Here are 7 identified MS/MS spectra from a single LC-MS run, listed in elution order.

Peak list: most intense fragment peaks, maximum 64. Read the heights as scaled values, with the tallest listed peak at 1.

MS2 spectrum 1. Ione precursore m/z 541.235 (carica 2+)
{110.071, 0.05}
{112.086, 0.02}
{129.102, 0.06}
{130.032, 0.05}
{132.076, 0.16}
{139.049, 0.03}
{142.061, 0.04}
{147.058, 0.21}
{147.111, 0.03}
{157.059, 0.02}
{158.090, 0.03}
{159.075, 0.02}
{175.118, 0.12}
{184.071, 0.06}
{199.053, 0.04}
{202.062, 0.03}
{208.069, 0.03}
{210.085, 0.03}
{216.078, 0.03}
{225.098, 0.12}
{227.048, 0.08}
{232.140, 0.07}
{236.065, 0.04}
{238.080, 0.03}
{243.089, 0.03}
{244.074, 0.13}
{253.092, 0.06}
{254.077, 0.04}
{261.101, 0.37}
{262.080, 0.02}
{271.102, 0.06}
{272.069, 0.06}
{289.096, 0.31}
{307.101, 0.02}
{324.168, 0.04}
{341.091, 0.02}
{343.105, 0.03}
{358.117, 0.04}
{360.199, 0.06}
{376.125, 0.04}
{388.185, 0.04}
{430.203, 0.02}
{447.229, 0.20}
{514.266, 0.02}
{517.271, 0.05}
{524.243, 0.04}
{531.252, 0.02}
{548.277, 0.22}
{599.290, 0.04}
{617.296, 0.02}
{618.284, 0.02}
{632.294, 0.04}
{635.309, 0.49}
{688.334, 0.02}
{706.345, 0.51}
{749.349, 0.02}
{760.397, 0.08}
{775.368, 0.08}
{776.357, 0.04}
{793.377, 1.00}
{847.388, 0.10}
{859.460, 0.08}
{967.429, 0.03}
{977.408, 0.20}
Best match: NC[+71.0371]SASTSQGR
P(correct): 0.90
Organism: Homo sapiens
Precursor neutral mass: 1080.455 Da
Fragment assignments: 175.12 is y1; 232.14 is y2; 360.20 is y3; 447.23 is y4; 548.28 is y5; 635.31 is y6; 706.35 is y7; 793.38 is y8; 967.43 is y9; 289.10 is b2; 376.13 is b3; 158.09 is y1-NH3; 430.20 is y4-NH3; 531.25 is y5-NH3; 617.30 is y6-H2O; 618.28 is y6-NH3; 688.33 is y7-H2O; 775.37 is y8-H2O; 776.36 is y8-NH3; 388.19 is y8-H2O++; 272.07 is b2-NH3; 358.12 is b3-H2O; 261.10 is a2; 159.08 is int(SA); 112.09 is imm. R-NH3

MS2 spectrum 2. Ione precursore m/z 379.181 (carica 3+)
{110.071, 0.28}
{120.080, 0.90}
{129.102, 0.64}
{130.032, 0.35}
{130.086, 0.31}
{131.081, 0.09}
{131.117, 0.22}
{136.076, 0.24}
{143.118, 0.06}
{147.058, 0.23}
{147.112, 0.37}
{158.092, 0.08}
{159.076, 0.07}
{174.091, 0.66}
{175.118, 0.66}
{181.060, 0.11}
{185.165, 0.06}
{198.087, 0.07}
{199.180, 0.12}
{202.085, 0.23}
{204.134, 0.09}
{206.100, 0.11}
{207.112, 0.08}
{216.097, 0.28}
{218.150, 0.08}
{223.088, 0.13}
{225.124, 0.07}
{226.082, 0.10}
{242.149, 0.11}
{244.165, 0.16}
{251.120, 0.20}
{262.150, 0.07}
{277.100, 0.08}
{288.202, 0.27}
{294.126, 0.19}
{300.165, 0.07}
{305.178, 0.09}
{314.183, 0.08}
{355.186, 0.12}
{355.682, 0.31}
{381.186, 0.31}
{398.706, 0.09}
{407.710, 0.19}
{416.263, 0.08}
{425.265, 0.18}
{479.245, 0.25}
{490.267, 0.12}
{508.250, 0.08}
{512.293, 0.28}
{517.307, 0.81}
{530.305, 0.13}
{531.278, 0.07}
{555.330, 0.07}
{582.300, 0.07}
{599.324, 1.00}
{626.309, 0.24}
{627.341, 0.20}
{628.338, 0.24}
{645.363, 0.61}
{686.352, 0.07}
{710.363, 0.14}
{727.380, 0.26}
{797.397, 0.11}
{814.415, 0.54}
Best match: C[+71.0371]FSQSSHLR
P(correct): 0.90
Precursor neutral mass: 1134.521 Da
Fragment assignments: 175.12 is y1; 288.20 is y2; 425.27 is y3; 512.29 is y4; 599.32 is y5; 300.17 is y5++; 727.38 is y6; 814.42 is y7; 407.71 is y7++; 158.09 is y1-NH3; 582.30 is y5-NH3; 355.19 is y6-H2O++; 355.68 is y6-NH3++; 398.71 is y7-H2O++; 147.06 is a1; 294.13 is a2; 198.09 is int(SQ-H2O); 216.10 is int(SQ); 110.07 is imm. H; 120.08 is imm. F

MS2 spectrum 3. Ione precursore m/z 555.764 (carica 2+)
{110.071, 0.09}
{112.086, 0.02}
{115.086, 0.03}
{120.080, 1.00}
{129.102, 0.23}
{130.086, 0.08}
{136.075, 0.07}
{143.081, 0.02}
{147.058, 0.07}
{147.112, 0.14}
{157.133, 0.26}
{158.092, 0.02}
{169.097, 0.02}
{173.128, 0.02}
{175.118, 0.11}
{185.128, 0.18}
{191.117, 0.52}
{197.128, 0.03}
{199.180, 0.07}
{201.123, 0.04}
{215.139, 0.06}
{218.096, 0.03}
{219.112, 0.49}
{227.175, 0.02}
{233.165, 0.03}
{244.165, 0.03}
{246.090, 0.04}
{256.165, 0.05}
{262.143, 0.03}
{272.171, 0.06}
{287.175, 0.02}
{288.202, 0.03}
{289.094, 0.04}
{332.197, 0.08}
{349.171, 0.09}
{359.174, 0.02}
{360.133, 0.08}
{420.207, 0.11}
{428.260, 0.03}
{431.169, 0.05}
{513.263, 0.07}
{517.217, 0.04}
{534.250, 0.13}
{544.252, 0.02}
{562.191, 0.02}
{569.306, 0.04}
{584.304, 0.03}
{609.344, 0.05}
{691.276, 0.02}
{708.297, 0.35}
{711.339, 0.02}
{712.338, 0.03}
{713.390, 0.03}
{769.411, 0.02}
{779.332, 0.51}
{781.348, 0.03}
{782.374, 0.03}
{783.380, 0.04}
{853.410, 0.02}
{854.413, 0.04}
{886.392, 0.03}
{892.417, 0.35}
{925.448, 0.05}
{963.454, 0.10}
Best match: FALAC[+71.0371]NASDK
P(correct): 0.90
Organism: Homo sapiens
Precursor neutral mass: 1109.513 Da
Fragment assignments: 147.11 is y1; 262.14 is y2; 349.17 is y3; 420.21 is y4; 534.25 is y5; 708.30 is y6; 779.33 is y7; 892.42 is y8; 963.45 is y9; 219.11 is b2; 332.20 is b3; 129.10 is y1-H2O; 130.09 is y1-NH3; 691.28 is y6-NH3; 191.12 is a2; 157.13 is int(AL-CO); 185.13 is int(AL); 218.10 is int(AC[+71.0371]-CO); 246.09 is int(AC[+71.0371]); 256.17 is int(ALA); 289.09 is int(C[+71.0371]N); 359.17 is int(LAC[+71.0371]); 360.13 is int(AC[+71.0371]N); 431.17 is int(AC[+71.0371]NA); 120.08 is imm. F

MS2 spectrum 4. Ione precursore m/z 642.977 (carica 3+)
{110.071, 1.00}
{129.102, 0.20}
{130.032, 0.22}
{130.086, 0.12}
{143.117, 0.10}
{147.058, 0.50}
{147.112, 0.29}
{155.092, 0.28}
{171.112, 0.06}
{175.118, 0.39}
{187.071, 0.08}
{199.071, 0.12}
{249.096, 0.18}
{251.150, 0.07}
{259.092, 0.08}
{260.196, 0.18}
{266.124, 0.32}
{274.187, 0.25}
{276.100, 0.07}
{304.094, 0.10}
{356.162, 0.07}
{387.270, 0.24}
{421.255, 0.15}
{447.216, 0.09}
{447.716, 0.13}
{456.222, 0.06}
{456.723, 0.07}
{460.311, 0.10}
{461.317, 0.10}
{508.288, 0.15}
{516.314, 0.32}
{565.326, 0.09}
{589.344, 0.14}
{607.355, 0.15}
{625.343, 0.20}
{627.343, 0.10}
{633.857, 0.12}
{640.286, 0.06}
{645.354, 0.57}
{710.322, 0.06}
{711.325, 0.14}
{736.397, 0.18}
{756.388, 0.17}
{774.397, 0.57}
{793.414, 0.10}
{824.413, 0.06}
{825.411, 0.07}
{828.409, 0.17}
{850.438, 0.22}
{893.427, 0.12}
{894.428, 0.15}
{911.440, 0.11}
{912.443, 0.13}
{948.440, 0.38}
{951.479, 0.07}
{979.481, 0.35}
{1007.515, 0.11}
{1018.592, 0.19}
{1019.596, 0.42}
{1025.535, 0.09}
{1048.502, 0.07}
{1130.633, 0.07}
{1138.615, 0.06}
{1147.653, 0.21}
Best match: AVLHSVEGGEC[+71.0371]EEEIVR
P(correct): 0.90
Organism: Homo sapiens
Precursor neutral mass: 1925.909 Da
Fragment assignments: 175.12 is y1; 274.19 is y2; 387.27 is y3; 516.31 is y4; 645.35 is y5; 774.40 is y6; 948.44 is y7; 710.32 is y12++; 171.11 is b2; 421.26 is b4; 508.29 is b5; 607.36 is b6; 736.40 is b7; 793.41 is b8; 850.44 is b9; 979.48 is b10; 627.34 is y5-H2O; 756.39 is y6-H2O; 589.34 is b6-H2O; 143.12 is a2; 187.07 is int(EG); 251.15 is int(LH); 259.09 is int(EE); 276.10 is int(EC[+71.0371]-CO); 304.09 is int(EC[+71.0371]); 110.07 is imm. H

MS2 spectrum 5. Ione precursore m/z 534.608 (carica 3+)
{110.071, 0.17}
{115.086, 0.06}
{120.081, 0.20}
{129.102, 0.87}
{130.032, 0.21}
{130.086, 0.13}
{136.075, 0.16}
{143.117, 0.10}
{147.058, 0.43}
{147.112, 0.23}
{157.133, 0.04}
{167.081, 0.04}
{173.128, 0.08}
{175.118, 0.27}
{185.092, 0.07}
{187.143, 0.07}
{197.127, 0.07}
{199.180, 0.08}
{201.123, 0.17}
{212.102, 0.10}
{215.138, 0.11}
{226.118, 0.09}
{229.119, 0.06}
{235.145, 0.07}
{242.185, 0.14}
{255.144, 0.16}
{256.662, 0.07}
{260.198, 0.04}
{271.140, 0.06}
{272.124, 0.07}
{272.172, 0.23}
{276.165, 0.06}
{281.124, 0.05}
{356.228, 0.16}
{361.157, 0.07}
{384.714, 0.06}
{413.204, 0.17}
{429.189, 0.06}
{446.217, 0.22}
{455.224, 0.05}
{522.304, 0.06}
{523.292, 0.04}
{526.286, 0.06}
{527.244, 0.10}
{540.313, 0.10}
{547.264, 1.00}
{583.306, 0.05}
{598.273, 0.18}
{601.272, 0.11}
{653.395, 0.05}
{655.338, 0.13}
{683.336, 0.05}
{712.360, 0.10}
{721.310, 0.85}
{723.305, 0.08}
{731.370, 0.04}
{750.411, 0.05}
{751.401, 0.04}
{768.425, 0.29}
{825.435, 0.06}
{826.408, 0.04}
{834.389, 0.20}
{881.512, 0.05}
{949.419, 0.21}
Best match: IKNPSIDLC[+71.0371]TC[+71.0371]PR
P(correct): 0.90
Organism: Homo sapiens
Precursor neutral mass: 1600.802 Da
Fragment assignments: 175.12 is y1; 272.17 is y2; 446.22 is y3; 547.26 is y4; 721.31 is y5; 361.16 is y5++; 834.39 is y6; 949.42 is y7; 242.19 is b2; 356.23 is b3; 540.31 is b5; 653.40 is b6; 768.43 is b7; 384.71 is b7++; 881.51 is b8; 255.14 is y2-NH3; 429.19 is y3-NH3; 522.30 is b5-H2O; 750.41 is b7-H2O; 751.40 is b7-NH3; 167.08 is int(PS-H2O); 173.13 is int(SI-CO); 185.09 is int(PS); 201.12 is int(SI); 212.10 is int(NP); 229.12 is int(ID); 413.20 is int(PSID); 526.29 is int(PSIDL)

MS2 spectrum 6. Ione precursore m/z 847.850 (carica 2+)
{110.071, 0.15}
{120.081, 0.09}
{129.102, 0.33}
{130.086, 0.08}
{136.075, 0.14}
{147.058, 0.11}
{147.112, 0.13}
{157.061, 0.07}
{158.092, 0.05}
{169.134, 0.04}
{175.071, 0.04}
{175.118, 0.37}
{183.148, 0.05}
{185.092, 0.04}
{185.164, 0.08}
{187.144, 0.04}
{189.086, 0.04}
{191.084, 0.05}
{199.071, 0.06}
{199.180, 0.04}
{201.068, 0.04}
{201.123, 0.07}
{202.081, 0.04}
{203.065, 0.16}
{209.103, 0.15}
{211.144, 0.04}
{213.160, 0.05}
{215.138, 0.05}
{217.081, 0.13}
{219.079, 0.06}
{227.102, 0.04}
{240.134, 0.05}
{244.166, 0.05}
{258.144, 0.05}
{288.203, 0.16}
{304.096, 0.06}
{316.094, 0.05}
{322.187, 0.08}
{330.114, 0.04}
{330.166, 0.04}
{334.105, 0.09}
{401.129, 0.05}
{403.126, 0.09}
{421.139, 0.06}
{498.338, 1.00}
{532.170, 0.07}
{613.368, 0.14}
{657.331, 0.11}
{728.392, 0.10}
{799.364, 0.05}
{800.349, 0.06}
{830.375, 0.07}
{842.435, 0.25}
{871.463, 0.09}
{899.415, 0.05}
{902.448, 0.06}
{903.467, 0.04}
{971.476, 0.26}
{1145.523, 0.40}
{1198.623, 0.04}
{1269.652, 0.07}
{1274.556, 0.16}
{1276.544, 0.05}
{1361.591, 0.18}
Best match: SDMSEC[+71.0371]ENDDPLLR
P(correct): 0.90
Organism: Homo sapiens
Precursor neutral mass: 1693.685 Da
Fragment assignments: 175.12 is y1; 288.20 is y2; 498.34 is y4; 613.37 is y5; 728.39 is y6; 842.44 is y7; 971.48 is y8; 1145.52 is y9; 1274.56 is y10; 1361.59 is y11; 203.07 is b2; 334.11 is b3; 421.14 is b4; 158.09 is y1-NH3; 316.09 is b3-H2O; 403.13 is b4-H2O; 532.17 is b5-H2O; 175.07 is a2; 183.15 is int(PL-CO); 189.09 is int(SE-CO); 191.08 is int(MS-CO); 199.07 is int(SE-H2O); 201.07 is int(MS-H2O); 211.14 is int(PL); 217.08 is int(SE); 219.08 is int(MS); 304.10 is int(EC[+71.0371])

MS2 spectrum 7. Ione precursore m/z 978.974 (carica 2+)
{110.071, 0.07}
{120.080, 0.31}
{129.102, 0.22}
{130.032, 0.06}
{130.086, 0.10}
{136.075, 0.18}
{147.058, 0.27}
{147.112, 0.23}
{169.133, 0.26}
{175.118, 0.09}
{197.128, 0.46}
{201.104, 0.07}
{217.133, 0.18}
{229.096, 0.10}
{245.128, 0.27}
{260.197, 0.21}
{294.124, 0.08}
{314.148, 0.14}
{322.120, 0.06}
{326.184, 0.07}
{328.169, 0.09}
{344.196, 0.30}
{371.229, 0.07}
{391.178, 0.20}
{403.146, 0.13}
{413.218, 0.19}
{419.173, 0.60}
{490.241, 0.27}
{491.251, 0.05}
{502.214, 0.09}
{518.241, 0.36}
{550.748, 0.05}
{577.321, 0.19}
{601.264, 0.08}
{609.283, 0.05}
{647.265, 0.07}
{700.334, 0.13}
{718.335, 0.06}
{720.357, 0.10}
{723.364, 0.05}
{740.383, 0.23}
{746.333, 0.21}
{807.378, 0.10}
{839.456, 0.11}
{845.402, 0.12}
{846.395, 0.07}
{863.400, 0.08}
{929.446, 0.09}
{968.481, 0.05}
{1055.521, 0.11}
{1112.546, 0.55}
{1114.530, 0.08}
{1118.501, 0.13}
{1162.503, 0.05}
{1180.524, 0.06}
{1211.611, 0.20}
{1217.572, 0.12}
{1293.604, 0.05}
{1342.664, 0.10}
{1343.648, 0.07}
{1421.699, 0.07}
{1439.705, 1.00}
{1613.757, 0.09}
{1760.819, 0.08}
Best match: VPFC[+71.0371]PMVGSEVYSTEIK
P(correct): 0.90
Organism: Homo sapiens
Precursor neutral mass: 1955.933 Da
Fragment assignments: 147.11 is y1; 260.20 is y2; 577.32 is y5; 740.38 is y6; 839.46 is y7; 968.48 is y8; 1055.52 is y9; 1112.55 is y10; 1211.61 is y11; 1342.66 is y12; 1439.71 is y13; 720.36 is y13++; 1613.76 is y14; 807.38 is y14++; 1760.82 is y15; 929.45 is y16++; 197.13 is b2; 344.20 is b3; 518.24 is b4; 746.33 is b6; 845.40 is b7; 1118.50 is b10; 1217.57 is b11; 129.10 is y1-H2O; 130.09 is y1-NH3; 371.23 is y3-H2O; 723.36 is y6-NH3; 1421.70 is y13-H2O; 326.18 is b3-H2O; 169.13 is a2; 718.34 is a6; 217.13 is int(PF-CO); 245.13 is int(PF); 322.12 is int(FC[+71.0371]); 328.17 is int(PMV); 403.15 is int(C[+71.0371]PM); 419.17 is int(PFC[+71.0371]); 502.21 is int(C[+71.0371]PMV); 601.26 is int(PMVGSE); 647.27 is int(PFC[+71.0371]PM); 120.08 is imm. F; 136.08 is imm. Y

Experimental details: Biological source: Homo sapiens. Enzymatic digestion was performed using trypsin. Instrument = Orbitrap Exploris 480; fragmentation = HCD.